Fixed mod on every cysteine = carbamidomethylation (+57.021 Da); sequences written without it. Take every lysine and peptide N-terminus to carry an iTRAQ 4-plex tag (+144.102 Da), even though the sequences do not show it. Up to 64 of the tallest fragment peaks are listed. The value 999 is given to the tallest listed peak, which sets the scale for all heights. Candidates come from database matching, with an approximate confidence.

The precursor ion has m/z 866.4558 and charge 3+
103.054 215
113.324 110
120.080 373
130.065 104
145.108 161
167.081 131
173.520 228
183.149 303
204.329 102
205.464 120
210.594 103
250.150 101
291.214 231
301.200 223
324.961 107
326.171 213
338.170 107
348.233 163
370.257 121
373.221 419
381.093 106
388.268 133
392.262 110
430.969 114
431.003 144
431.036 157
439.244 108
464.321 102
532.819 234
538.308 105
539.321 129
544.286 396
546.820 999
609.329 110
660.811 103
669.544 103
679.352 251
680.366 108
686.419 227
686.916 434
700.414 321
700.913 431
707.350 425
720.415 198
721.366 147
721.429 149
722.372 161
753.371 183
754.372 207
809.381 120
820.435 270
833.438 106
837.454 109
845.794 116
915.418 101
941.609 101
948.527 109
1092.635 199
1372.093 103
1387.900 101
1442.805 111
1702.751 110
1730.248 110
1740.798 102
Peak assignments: 753.371 -> y12(2+), 373.221 -> b2, 544.286 -> b4, 707.350 -> b5, 820.435 -> b6, 1092.635 -> b7, 546.820 -> b7(2+), 700.414 -> b10(2+), 809.381 -> y6-CH4SO, 538.308 -> b7-NH3(2+), 679.352 -> a5, 326.171 -> PLD internal, 120.080 -> immonium F, 700.913 -> b10(2+) 13C
Call: LDGNYLKPPIPLDLM(ox)MCFR (0.50); or LDGNYLKPPIPLDLMM(ox)CFR (0.40)
From protein: Prolargin (PRELP, P51888) | Residues: 357-375 | Protein's organism: Homo sapiens | Observed mass: 2596.346 Da

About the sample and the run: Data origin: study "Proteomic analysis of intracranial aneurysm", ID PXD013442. The specimen is from Homo sapiens. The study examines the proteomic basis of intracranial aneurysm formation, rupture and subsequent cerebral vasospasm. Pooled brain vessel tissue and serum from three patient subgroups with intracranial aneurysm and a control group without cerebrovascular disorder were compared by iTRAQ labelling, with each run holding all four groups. Experimental condition: material: brain vessel tissue; groups in itraq mix: control and three intracranial aneurysm subgroups (pooled). Proteins were cut into peptides with trypsin. For these measurements the instrument was LTQ Orbitrap and fragmentation was done by HCD.